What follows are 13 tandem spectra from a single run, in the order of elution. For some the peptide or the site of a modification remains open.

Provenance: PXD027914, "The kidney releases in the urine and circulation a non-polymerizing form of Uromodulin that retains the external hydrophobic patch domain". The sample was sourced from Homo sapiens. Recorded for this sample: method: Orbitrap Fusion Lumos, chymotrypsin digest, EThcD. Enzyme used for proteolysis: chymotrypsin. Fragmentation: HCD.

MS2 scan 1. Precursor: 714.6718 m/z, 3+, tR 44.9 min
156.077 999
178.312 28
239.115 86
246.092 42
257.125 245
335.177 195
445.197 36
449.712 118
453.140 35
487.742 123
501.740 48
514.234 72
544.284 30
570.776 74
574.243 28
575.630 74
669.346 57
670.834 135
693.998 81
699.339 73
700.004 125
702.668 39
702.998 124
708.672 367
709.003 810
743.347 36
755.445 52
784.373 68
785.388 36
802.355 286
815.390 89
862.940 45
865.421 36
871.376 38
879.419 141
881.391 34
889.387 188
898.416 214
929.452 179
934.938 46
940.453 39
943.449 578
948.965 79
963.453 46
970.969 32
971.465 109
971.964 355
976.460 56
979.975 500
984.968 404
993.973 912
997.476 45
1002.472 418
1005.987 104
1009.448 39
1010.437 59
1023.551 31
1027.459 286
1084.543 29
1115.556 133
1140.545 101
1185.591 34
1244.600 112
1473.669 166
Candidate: MNGDRIDSLLENDRQQTH [near certain, 99%]
Annotated peaks: 156.077 [y1+]; 239.115 [y2-H2O+]; 246.092 [b2+]; 257.125 [y2+]; 335.177 [y5++]; 445.197 [b8++]; 449.712 [y7++]; 501.740 [b9++]; 514.234 [y8++]; 570.776 [y9++]; 574.243 [b5+]; 669.346 [y5+]; 670.834 [y11++]; 708.672 [precursor-H2O+++]; 709.003 [precursor-NH3+++]; 784.373 [y6+]; 802.355 [b7+]; 815.390 [b14++]; 862.940 [y14++]; 871.376 [b8-H2O+]; 879.419 [b15++]; 881.391 [y7-NH3+]; 889.387 [b8+]; 898.416 [y7+]; 934.938 [b16-NH3++]; 940.453 [y16-NH3++]; 943.449 [b16++]; 948.965 [y16++]; 984.968 [b17-H2O++]; 993.973 [b17++]; 997.476 [y17-NH3++]; 1002.472 [b9+]; 1005.987 [y17++]; 1009.448 [y8-H2O+]; 1010.437 [y8-NH3+]; 1027.459 [y8+]; 1115.556 [b10+]; 1140.545 [y9+]; 1244.600 [b11+]; 1473.669 [b13+]

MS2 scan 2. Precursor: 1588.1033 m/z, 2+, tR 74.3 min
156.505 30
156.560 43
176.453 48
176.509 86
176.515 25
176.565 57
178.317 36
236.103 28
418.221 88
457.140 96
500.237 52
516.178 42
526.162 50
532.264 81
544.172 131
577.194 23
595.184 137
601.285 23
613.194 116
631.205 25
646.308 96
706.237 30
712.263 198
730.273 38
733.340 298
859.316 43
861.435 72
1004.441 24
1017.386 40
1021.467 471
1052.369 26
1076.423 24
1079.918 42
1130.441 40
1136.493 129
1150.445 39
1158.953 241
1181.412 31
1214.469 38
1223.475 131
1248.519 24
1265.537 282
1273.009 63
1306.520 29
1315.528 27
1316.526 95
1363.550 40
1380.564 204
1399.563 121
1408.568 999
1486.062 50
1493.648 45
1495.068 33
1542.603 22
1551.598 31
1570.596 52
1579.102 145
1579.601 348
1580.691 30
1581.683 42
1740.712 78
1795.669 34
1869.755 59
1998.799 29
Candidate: C[+39.9949]TDPSSVEGTC[+57.0215]EEC[+57.0215]SIDEDC[+57.0215]KSNNGRW [likely, 75%]
Annotated peaks: 418.221 [y3+]; 457.140 [b4+]; 500.237 [internal PSSVE]; 516.178 [a5+]; 526.162 [b5-H2O+]; 532.264 [y4+]; 544.172 [b5+]; 613.194 [b6-H2O+]; 631.205 [b6+]; 646.308 [y5+]; 712.263 [b7-H2O+]; 730.273 [b7+]; 733.340 [y6+]; 859.316 [b8+]; 861.435 [y7+]; 1004.441 [y8-NH3+]; 1017.386 [b10+]; 1021.467 [y8+]; 1079.918 [y17++]; 1130.441 [y18++]; 1136.493 [y9+]; 1150.445 [y19-NH3++]; 1158.953 [y19++]; 1214.469 [y20-H2O++]; 1223.475 [y20++]; 1248.519 [y10-NH3+]; 1265.537 [y10+]; 1273.009 [y21++]; 1316.526 [y22++]; 1363.550 [y11-NH3+]; 1380.564 [y11+]; 1399.563 [y24-H2O++]; 1408.568 [y24++]; 1486.062 [b26++]; 1493.648 [y12+]; 1579.102 [precursor-H2O++]; 1579.601 [precursor-NH3++]; 1580.691 [y13+]; 1581.683 [y13+ iso1]; 1740.712 [y14+]; 1869.755 [y15+]; 1998.799 [y16+]

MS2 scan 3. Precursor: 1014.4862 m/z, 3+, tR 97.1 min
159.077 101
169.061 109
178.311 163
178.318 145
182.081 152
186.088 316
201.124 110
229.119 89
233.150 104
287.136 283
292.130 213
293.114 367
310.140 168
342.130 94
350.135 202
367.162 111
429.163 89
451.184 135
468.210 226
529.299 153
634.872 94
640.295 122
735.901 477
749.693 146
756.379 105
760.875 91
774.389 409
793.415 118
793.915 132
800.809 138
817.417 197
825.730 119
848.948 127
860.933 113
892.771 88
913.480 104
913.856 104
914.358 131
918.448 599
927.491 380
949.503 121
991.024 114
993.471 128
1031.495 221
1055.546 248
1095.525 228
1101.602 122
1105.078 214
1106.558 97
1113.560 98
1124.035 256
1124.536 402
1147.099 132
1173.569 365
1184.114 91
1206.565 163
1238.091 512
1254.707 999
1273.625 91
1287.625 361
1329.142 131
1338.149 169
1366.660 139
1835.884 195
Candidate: C[+47.9847]VDPRHRQGPVNLLSDPEQGVEVTGQY [likely, 70%]
Annotated peaks: 159.077 [internal TG]; 182.081 [y1+]; 186.088 [internal QG]; 201.124 [internal LS]; 229.119 [internal VE]; 287.136 [internal TGQ]; 292.130 [y2-H2O+]; 293.114 [y2-NH3+]; 310.140 [y2+]; 342.130 [internal DPE]; 350.135 [y3-NH3+]; 367.162 [y3+]; 429.163 [internal SDPE]; 451.184 [y4-NH3+]; 468.210 [y4+]; 640.295 [internal PEQGVE]; 760.875 [b13++]; 817.417 [b14++]; 860.933 [b15++]; 918.448 [b16++]; 1031.495 [b18++]; 1095.525 [b19++]; 1124.035 [b20++]; 1124.536 [b20++ iso1]; 1173.569 [b21++]; 1206.565 [y11+]; 1238.091 [b22++]; 1287.625 [b23++]; 1329.142 [b24-H2O++]; 1338.149 [b24++]; 1366.660 [b25++]; 1835.884 [b16+]

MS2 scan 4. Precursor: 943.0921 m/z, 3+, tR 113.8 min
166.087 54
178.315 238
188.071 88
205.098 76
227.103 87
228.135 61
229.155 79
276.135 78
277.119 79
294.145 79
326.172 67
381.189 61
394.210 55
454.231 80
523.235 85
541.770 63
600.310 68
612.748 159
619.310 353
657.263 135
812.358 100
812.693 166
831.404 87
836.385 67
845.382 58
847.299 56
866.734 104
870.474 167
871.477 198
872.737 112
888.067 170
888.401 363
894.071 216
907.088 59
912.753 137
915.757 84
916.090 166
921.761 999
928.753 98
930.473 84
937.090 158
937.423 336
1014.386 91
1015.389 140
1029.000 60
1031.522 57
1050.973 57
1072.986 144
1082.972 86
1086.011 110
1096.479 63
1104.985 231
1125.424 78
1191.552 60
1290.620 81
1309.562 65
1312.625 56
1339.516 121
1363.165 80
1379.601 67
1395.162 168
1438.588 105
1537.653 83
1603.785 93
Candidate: M[+15.9949]ISRTPEVTC[+57.0215]VVVDVSHEDPEVQF, carrying a calcium ion in place of two protons (+37.947 Da) at an undetermined site [very likely, 85%]
Annotated peaks: 166.087 [y1+]; 276.135 [y2-H2O+]; 277.119 [y2-NH3+]; 294.145 [y2+]; 326.172 [internal PEV]; 454.231 [internal PEVQ]; 612.748 [y10++]; 619.310 [y5+]; 831.404 [b7+]; 921.761 [precursor-CH4SO+++]; 930.473 [b8+]; 937.090 [precursor-H2O+++]; 937.423 [precursor-NH3+++]; 1031.522 [b9+]; 1096.479 [b19-NH3++]; 1104.985 [b19++]; 1125.424 [y9+]; 1191.552 [b10+]; 1290.620 [b11+]; 1339.516 [y11+]; 1438.588 [y12+]; 1537.653 [y13+]; 1603.785 [b14+]

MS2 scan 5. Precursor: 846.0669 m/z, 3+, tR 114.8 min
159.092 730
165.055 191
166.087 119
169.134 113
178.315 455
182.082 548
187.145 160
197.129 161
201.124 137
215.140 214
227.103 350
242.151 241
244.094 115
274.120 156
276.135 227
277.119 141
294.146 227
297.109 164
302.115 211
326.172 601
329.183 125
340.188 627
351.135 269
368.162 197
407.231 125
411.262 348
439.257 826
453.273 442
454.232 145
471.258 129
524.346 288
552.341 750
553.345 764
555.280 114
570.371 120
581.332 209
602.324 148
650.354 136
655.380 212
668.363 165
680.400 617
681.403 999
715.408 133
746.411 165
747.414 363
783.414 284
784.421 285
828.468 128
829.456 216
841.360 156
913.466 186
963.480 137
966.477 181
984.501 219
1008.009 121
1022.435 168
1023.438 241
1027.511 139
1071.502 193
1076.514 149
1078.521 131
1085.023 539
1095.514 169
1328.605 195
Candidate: DKVQALEEANN[+0.9840]DLENKIQDWY [toss-up, 60%] / DKVQALEEAN[+0.9840]NDLENKIQDWY [toss-up, 40%]
Same sequence; the site is what is uncertain.
Annotated peaks for the leading candidate: 159.092 [immonium W]; 182.082 [y1+]; 227.103 [b2-NH3+]; 326.172 [b3-NH3+]; 368.162 [y2+]; 454.232 [b4-NH3+]; 471.258 [b4+]; 655.380 [b6+]; 784.421 [b7+]; 913.466 [b8+]; 963.480 [b17++]; 966.477 [y7+]; 984.501 [b9+]; 1027.511 [b18++]; 1076.514 [b19-NH3++]; 1085.023 [b19++]; 1095.514 [y8+]; 1328.605 [b12+]

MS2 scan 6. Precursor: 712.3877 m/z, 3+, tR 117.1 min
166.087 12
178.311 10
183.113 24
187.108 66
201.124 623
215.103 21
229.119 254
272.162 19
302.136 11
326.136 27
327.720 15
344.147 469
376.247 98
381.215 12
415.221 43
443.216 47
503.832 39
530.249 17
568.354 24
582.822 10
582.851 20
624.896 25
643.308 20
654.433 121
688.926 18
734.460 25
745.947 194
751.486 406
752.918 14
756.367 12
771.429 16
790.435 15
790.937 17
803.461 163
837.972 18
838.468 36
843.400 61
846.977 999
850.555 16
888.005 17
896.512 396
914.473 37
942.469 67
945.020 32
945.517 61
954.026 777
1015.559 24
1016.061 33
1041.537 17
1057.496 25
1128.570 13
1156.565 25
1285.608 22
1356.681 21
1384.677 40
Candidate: DLDVSDNQLERVPPVIRGL [near certain, 99%]
Annotated peaks: 187.108 [internal VS]; 201.124 [a2+]; 215.103 [internal DV]; 229.119 [b2+]; 302.136 [internal DVS]; 326.136 [b3-H2O+]; 327.720 [y6++]; 344.147 [b3+]; 376.247 [y7++]; 415.221 [a4+]; 443.216 [b4+]; 503.832 [y9++]; 530.249 [b5+]; 568.354 [y10++]; 624.896 [y11++]; 643.308 [b11++]; 654.433 [y6+]; 688.926 [y12++]; 734.460 [y7-NH3+]; 745.947 [y13++]; 751.486 [y7+]; 803.461 [y14++]; 837.972 [y15-H2O++]; 838.468 [y15-NH3++]; 846.977 [y15++]; 850.555 [y8+]; 888.005 [y16-NH3++]; 896.512 [y16++]; 945.020 [y17-H2O++]; 945.517 [y17-NH3++]; 954.026 [y17++]; 1285.608 [b11+]; 1356.681 [a12+]; 1384.677 [b12+]

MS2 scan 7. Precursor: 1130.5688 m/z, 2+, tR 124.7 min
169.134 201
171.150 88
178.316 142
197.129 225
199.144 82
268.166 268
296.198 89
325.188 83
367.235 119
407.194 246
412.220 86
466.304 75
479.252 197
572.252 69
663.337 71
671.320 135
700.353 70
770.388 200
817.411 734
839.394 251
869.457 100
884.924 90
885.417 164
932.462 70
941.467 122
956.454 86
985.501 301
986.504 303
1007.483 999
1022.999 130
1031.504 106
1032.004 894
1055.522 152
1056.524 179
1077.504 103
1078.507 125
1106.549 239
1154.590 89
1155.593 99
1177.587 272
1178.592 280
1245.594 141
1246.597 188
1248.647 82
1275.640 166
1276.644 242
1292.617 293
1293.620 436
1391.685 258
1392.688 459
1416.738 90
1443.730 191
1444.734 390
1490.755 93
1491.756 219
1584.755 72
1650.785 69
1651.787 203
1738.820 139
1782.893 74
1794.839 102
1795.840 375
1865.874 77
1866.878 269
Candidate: unassigned

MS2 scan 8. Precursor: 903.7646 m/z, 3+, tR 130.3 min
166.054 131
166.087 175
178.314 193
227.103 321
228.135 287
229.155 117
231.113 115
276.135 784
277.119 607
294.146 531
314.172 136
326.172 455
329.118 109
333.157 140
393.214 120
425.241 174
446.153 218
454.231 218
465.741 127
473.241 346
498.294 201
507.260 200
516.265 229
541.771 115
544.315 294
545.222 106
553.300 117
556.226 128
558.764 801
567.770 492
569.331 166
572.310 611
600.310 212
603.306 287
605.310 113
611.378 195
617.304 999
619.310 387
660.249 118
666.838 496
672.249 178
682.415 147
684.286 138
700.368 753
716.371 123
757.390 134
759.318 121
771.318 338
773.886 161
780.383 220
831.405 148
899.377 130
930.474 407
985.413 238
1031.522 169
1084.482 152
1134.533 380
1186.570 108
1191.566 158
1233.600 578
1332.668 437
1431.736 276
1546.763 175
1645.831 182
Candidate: M[+15.9949]ISRTPEVTCVVVDVSQDDPEVQF [near certain, 99%]
Annotated peaks: 166.087 [y1+]; 227.103 [internal PE]; 228.135 [internal VQ]; 276.135 [y2-H2O+]; 277.119 [y2-NH3+]; 294.146 [y2+]; 314.172 [internal VVD]; 326.172 [internal PEV]; 393.214 [y3+]; 446.153 [internal SQDD]; 454.231 [internal PEVQ]; 465.741 [b8++]; 507.260 [b9-H2O++]; 516.265 [b9++]; 558.764 [b10-H2O++]; 567.770 [b10++]; 605.310 [b5+]; 617.304 [b11++]; 619.310 [y5+]; 666.838 [b12++]; 716.371 [b13++]; 773.886 [b14++]; 831.405 [b7+]; 930.474 [b8+]; 1031.522 [b9+]; 1134.533 [b10+]; 1233.600 [b11+]; 1332.668 [b12+]; 1431.736 [b13+]; 1546.763 [b14+]; 1645.831 [b15+]

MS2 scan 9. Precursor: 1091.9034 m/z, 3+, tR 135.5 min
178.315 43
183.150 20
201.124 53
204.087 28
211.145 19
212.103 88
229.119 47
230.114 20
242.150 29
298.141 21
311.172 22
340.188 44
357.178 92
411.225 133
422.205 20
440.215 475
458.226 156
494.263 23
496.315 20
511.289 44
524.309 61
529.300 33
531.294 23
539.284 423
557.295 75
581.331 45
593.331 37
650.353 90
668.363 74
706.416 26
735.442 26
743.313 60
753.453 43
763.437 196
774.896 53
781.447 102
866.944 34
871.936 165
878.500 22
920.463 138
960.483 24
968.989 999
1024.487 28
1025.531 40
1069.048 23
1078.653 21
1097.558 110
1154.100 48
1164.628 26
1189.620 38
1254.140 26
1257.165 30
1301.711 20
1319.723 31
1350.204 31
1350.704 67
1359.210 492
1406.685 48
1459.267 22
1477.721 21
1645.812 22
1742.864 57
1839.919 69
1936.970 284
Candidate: no peptide assigned

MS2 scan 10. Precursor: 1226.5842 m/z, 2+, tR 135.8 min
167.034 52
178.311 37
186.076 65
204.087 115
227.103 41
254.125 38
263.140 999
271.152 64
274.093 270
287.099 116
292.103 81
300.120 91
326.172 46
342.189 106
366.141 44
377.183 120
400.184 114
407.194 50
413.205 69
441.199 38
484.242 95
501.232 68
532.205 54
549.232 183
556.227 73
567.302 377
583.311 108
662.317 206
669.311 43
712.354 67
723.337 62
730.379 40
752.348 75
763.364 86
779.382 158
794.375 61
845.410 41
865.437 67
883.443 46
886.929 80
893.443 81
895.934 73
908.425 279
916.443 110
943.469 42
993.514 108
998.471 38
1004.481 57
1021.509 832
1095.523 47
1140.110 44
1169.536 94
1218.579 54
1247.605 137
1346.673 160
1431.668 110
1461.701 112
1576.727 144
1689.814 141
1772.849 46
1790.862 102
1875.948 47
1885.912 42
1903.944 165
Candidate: NRAPQPDELPEVDN[+0.9840]LTLDGNPF [near certain, 99%]
Annotated peaks: 227.103 [internal PE]; 254.125 [b2-NH3+]; 263.140 [y2+]; 271.152 [b2+]; 287.099 [internal DGN]; 326.172 [internal PEV]; 342.189 [b3+]; 377.183 [y3+]; 400.184 [internal LDGN]; 441.199 [internal PEVD]; 532.205 [y5-NH3+]; 549.232 [y5+]; 556.227 [internal PEVDN[+0.9840]]; 567.302 [b5+]; 662.317 [y6+]; 669.311 [internal PEVDN[+0.9840]L]; 763.364 [y7+]; 779.382 [b7+]; 845.410 [b15++]; 886.929 [b16-H2O++]; 895.934 [b16++]; 908.425 [b8+]; 943.469 [b17-H2O++]; 993.514 [a9+]; 1004.481 [b9-NH3+]; 1021.509 [b9+]; 1095.523 [b20++]; 1247.605 [b11+]; 1346.673 [b12+]; 1431.668 [y13+]; 1461.701 [b13+]; 1576.727 [b14+]; 1689.814 [b15+]; 1772.849 [b16-H2O+]; 1790.862 [b16+]; 1875.948 [a17+]; 1903.944 [b17+]

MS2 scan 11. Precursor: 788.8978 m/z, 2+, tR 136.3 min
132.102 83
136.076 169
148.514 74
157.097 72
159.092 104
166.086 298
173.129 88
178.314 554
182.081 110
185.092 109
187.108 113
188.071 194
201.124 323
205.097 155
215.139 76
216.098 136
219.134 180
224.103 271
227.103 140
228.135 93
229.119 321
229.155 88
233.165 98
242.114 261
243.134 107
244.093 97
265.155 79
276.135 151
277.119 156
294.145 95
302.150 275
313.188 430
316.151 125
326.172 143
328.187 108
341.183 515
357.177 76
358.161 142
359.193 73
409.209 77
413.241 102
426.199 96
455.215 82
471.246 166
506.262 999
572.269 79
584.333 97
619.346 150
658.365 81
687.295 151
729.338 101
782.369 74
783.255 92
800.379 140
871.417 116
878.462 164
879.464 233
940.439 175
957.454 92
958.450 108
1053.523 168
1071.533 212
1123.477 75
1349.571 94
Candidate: DLSQN[+0.9840]QIASLPSGVF [very likely, 85%] / DLSQNQ[+0.9840]IASLPSGVF [long shot, 10%]
Same sequence; the site is what is uncertain.
Annotated peaks for the leading candidate: 166.086 [y1+]; 201.124 [a2+]; 224.103 [internal PSG-H2O]; 229.119 [b2+]; 242.114 [internal PSG]; 265.155 [y2+]; 313.188 [internal QIA]; 316.151 [b3+]; 341.183 [internal PSGV]; 357.177 [internal N[+0.9840]QI]; 409.209 [y4+]; 426.199 [b4-H2O+]; 506.262 [y5+]; 619.346 [y6+]; 687.295 [b6+]; 782.369 [b7-H2O+]; 800.379 [b7+]; 871.417 [b8+]; 940.439 [b9-H2O+]; 958.450 [b9+]; 1053.523 [b10-H2O+]; 1071.533 [b10+]

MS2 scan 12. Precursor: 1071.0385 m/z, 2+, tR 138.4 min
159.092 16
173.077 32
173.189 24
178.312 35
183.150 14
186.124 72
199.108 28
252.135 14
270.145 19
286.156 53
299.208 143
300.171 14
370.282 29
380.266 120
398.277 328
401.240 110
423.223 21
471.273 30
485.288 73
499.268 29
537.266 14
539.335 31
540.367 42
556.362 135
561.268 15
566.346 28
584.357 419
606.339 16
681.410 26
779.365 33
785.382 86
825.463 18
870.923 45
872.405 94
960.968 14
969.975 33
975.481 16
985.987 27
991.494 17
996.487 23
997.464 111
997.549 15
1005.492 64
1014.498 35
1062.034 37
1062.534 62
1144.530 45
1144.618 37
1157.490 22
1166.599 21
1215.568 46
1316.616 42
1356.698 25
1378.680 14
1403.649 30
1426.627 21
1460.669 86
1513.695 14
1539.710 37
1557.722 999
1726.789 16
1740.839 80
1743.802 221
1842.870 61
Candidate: not identified

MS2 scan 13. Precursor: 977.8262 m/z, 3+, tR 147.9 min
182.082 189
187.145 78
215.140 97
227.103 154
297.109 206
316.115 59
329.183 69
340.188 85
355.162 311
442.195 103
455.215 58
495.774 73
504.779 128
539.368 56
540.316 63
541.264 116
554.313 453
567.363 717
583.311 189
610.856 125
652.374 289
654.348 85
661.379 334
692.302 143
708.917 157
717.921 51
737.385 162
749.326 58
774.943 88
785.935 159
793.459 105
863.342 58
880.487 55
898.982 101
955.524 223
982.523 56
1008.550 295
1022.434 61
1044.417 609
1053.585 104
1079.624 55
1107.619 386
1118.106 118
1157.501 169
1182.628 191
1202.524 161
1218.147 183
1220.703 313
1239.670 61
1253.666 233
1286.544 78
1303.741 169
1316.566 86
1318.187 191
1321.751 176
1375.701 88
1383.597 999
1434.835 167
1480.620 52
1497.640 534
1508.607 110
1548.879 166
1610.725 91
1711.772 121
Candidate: not identified